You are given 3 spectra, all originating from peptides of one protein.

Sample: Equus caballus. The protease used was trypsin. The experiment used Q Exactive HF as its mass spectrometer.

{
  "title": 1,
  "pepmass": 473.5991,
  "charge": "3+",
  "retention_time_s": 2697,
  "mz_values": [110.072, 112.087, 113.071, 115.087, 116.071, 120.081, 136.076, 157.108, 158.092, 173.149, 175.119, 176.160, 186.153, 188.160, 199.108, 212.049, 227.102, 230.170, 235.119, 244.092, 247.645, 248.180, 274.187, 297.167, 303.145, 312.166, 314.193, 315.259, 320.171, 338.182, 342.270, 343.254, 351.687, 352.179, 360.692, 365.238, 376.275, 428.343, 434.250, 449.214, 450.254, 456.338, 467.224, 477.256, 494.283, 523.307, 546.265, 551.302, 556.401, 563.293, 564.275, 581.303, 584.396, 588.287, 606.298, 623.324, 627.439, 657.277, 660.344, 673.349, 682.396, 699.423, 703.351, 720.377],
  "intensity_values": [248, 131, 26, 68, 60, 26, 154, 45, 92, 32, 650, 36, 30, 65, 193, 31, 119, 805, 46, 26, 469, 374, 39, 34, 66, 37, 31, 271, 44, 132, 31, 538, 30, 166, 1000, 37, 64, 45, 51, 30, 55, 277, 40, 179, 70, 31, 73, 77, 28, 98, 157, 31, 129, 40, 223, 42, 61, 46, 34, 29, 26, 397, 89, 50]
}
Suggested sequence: [+229.1629]-IIQDPEYRR (confident)
Marked peaks: 112.087 -> R-17 immonium, 136.076 -> Y immonium, 157.108 -> y1-18, 158.092 -> y1-17, 175.119 -> y1, 199.108 -> internal-PE-28, 227.102 -> internal-PE, 230.170 -> intact tag, 244.092 -> internal-QD, 247.645 -> y3^2, 312.166 -> y4^2, 314.193 -> y2-17, 315.259 -> a1, 320.171 -> internal-YR, 343.254 -> b1, 351.687 -> y5-18^2, 352.179 -> y5-17^2, 360.692 -> y5^2, 428.343 -> a2, 449.214 -> internal-EYR, 456.338 -> b2, 477.256 -> y3-17, 494.283 -> y3, 546.265 -> internal-PEYR, 556.401 -> a3, 584.396 -> b3, 606.298 -> y4-17, 623.324 -> y4, 682.396 -> b4-17, 699.423 -> b4, 703.351 -> y5-17, 720.377 -> y5

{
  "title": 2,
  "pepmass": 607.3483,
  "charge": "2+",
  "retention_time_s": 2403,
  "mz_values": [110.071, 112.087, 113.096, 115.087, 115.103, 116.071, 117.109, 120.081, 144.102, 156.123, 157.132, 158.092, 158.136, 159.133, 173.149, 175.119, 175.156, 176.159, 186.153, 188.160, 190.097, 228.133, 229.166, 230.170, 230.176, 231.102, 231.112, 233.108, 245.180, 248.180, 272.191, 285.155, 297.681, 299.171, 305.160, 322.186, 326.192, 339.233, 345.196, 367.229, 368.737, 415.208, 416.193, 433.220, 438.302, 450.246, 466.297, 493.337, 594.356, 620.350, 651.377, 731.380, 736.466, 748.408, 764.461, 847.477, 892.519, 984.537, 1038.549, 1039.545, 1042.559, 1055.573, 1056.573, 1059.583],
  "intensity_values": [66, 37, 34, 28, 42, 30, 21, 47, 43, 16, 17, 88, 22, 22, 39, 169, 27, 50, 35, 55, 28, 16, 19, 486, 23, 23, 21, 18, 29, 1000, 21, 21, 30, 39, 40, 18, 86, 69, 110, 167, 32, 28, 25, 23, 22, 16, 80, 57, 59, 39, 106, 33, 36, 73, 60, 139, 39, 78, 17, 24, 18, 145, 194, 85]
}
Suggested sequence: [+229.1629]-HVQGIQFR (confident)
Marked peaks: 110.071 -> H immonium, 112.087 -> R-17 immonium, 120.081 -> F immonium, 158.092 -> y1-17, 175.119 -> y1, 230.170 -> intact tag, 285.155 -> internal-VQG, 299.171 -> internal-QGI, 305.160 -> y2-17, 322.186 -> y2, 326.192 -> b4^2, 339.233 -> a1, 367.229 -> b1, 433.220 -> y3-17, 438.302 -> a2, 450.246 -> y3, 466.297 -> b2, 594.356 -> b3, 620.350 -> y5, 651.377 -> b4, 731.380 -> y6-17, 736.466 -> a5, 748.408 -> y6, 764.461 -> b5, 847.477 -> y7, 892.519 -> b6

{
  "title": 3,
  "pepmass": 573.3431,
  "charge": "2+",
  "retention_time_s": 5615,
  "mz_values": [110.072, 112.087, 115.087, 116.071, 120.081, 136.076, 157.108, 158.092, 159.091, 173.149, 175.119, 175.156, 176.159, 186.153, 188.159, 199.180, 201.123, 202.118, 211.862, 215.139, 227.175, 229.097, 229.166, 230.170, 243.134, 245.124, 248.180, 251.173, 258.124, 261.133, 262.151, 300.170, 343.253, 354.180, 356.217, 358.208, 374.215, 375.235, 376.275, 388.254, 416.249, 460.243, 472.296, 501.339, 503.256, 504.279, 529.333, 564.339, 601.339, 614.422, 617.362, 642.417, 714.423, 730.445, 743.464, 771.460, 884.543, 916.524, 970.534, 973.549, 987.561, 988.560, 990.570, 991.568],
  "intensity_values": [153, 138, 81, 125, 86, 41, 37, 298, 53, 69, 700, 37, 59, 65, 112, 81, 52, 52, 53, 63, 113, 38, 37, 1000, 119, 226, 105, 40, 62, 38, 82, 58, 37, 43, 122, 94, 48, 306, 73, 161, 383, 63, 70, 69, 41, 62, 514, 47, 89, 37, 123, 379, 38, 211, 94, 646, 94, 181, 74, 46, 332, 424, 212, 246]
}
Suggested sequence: [+229.1629]-WLLELSR (confident)
Marked peaks: 112.087 -> R-17 immonium, 157.108 -> y1-18, 158.092 -> y1-17, 159.091 -> W immonium, 175.119 -> y1, 199.180 -> internal-LL-28, 201.123 -> internal-LS, 215.139 -> internal-LE-28, 227.175 -> internal-LL, 230.170 -> intact tag, 243.134 -> internal-LE, 245.124 -> y2-17, 262.151 -> y2, 356.217 -> internal-LLE, 358.208 -> y3-17, 375.235 -> y3, 388.254 -> a1, 416.249 -> b1, 501.339 -> a2, 504.279 -> y4, 529.333 -> b2, 564.339 -> parent-18^2, 614.422 -> a3, 617.362 -> y5, 642.417 -> b3, 730.445 -> y6, 743.464 -> a4, 771.460 -> b4, 884.543 -> b5

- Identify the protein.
  Glycogen debranching enzyme (AGL, A8BQB4).